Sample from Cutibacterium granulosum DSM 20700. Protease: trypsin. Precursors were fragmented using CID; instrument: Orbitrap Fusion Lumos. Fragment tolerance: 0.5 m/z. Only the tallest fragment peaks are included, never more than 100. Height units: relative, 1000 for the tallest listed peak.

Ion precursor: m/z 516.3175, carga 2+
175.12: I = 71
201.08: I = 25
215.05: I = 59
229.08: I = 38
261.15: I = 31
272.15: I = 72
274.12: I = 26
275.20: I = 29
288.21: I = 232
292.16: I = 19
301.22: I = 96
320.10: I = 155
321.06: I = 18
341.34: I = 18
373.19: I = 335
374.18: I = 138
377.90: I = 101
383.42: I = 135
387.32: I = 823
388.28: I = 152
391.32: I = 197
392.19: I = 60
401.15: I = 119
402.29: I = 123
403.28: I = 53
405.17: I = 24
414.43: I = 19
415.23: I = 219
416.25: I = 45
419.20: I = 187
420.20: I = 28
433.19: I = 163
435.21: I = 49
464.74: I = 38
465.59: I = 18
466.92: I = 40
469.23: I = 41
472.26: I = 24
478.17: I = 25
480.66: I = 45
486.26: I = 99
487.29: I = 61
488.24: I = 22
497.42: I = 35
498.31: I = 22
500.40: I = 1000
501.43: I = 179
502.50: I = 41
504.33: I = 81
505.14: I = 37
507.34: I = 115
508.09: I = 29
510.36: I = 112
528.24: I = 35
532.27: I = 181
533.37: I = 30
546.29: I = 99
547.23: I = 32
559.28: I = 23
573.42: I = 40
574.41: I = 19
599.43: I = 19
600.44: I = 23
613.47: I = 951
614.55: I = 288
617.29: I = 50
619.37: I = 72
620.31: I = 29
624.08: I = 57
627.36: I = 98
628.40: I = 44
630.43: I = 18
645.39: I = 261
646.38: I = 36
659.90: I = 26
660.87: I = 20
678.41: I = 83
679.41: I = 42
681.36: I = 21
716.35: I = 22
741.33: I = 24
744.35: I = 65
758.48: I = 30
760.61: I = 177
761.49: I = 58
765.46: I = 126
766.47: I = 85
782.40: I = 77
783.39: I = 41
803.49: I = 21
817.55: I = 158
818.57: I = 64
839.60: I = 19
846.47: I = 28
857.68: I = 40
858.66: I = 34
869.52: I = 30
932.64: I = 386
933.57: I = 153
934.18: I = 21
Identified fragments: 175.12 -> y1 | 215.05 -> b2 | 272.15 -> b3 | 288.21 -> y2 | 387.32 -> y3 | 388.28 -> y3 13C | 401.15 -> b4-H2O | 402.29 -> b4-NH3 | 419.20 -> b4 | 420.20 -> b4 13C | 500.40 -> y4 | 501.43 -> y4 13C | 504.33 -> a5 | 507.34 -> precursor-H2O 2+ | 532.27 -> b5 | 533.37 -> b5 13C | 613.47 -> y5 | 614.55 -> y5 13C | 627.36 -> b6-H2O | 645.39 -> b6 | 646.38 -> b6 13C | 760.61 -> y6 | 761.49 -> y6 13C | 817.55 -> y7 | 818.57 -> y7 13C | 839.60 -> b8-H2O | 857.68 -> b8 | 932.64 -> y8 | 933.57 -> y8 13C
Call: VN[Deamidated]GFLIVLR (almost certain)
Modifications: deamidation on N2; Molecular formula: C49H82N12O12; Theoretical neutral mass: 1030.6175 Da; Mass error: +2.8 ppm; Measured neutral mass: 1030.620 Da; Residues the ladder does not order: none